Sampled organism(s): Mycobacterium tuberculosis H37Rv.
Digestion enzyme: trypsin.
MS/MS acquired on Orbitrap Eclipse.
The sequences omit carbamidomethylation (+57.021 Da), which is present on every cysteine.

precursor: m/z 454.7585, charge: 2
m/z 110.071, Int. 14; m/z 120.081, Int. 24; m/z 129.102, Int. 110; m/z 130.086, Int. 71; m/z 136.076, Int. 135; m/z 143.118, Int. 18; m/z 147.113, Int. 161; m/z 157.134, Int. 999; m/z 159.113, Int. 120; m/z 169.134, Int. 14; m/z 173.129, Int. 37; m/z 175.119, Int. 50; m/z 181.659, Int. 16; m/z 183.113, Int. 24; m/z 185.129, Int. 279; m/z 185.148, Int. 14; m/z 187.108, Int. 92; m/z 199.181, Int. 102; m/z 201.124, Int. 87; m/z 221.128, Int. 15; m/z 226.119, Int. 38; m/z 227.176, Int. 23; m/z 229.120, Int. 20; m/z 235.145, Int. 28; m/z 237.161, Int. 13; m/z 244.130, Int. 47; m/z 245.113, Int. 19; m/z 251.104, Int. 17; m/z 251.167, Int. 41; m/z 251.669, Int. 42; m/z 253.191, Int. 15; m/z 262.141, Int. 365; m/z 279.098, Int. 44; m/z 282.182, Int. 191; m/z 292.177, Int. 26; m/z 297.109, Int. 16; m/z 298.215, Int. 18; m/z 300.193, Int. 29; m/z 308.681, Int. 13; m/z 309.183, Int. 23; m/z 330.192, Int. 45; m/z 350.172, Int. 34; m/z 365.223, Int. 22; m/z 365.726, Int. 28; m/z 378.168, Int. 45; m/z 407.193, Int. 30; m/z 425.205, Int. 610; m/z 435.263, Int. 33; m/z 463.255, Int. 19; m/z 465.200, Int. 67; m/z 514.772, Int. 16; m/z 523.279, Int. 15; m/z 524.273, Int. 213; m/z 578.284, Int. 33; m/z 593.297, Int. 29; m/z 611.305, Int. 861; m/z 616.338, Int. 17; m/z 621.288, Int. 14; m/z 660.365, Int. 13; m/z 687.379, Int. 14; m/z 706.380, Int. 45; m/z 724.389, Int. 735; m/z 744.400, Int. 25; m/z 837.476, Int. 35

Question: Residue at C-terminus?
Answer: K = lysine.

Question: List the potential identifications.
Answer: {"ALISVYDK": "very strong"}

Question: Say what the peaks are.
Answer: y1 147.11; y2 262.14; y3 425.21; y4 524.27; y5 611.31; y6 724.39; y7 837.48; b2 185.13; b3 298.22; y1-H2O 129.10; y1-NH3 130.09; y2-H2O 244.13; y2-NH3 245.11; y3-H2O 407.19; y5-H2O 593.30; y6-H2O 706.38; b7-H2O 744.40; a2 157.13; internal SV-CO 159.11; internal IS-CO 173.13; internal IS-H2O 183.11; internal SV 187.11; internal LI-CO 199.18; internal IS 201.12; internal LI 227.18; internal YD-CO 251.10; internal YD 279.10; internal ISV-H2O 282.18; internal ISV 300.19; internal SVY 350.17; internal VYD 378.17; internal ISVY 463.26; internal SVYD 465.20; imm. Y 136.08

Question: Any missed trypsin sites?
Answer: Zero.